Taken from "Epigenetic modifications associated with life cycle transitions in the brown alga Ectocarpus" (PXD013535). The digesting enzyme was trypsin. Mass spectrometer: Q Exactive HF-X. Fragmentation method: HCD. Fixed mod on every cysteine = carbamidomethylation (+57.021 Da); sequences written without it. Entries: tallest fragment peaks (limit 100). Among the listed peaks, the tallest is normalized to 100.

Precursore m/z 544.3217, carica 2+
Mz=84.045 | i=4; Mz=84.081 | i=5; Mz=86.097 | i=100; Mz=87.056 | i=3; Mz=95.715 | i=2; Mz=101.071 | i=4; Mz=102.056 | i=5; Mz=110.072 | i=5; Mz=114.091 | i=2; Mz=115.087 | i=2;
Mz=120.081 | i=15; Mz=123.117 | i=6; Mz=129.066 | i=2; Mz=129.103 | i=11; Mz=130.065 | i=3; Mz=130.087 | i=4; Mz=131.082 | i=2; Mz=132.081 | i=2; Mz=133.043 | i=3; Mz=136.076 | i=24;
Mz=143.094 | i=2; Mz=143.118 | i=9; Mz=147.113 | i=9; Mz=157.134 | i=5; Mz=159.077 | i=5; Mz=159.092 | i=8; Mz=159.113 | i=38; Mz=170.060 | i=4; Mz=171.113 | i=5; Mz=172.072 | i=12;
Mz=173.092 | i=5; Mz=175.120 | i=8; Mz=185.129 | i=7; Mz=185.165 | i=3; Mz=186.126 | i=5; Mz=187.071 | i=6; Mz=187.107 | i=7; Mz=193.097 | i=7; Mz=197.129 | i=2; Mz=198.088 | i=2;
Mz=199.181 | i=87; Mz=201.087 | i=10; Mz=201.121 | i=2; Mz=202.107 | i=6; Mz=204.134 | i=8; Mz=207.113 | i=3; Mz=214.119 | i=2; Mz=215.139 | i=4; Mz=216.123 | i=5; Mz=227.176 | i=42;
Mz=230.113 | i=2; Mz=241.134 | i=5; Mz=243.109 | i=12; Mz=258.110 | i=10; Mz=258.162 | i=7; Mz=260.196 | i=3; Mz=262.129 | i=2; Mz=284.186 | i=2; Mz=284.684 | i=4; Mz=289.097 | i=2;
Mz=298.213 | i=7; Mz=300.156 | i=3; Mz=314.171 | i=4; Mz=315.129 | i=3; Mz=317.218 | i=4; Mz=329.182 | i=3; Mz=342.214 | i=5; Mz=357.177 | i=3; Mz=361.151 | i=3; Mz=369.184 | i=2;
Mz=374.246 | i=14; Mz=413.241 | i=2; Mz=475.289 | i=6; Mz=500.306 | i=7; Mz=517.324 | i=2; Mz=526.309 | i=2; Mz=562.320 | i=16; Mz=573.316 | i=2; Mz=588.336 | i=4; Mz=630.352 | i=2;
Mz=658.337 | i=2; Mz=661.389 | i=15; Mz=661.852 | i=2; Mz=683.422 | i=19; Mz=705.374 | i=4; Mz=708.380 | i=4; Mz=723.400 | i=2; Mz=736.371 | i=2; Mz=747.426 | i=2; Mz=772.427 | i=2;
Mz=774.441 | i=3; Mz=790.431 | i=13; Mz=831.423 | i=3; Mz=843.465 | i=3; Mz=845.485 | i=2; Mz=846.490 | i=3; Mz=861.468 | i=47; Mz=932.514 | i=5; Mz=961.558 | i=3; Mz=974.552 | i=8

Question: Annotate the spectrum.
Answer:
147.113,y1 +K
204.134,y2 +G
317.218,y3 +L
475.289,y5 +TG
562.320,y6 +S
661.389,y7 +V
790.431,y8 +E
861.468,y9 +A
974.552,y10 +L
227.176,b2 +IL
298.213,b3 +A
129.103,y1-H2O
130.087,y1-NH3
186.126,y2-H2O
187.107,y2-NH3
772.427,y8-H2O
843.465,y9-H2O
199.181,a2
131.082,int. TG-CO
143.118,int. GL-CO
157.134,int. LA-CO
159.077,int. TG
171.113,int. GL
173.092,int. AE-CO
185.129,int. LA
201.087,int. AE
300.156,int. AEV
314.171,int. LAE
329.182,int. TGLG
413.241,int. LAEV
84.045,imm. E-H2O
84.081,imm. K-NH3
86.097,imm. L/I
102.056,imm. E

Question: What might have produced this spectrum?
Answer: ILAEVSTGLGK
Confidence: 99%
Not ruled out: nothing close

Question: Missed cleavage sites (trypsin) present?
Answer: Zero.

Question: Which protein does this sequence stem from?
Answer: pyridoxal 5'-phosphate synthase (glutamine hydrolyzing) (Esi_0185_0038, D7FP46), residues 257 to 267.

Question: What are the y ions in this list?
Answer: y1, y2, y3, y5, y6, y7, y8, y9 and y10.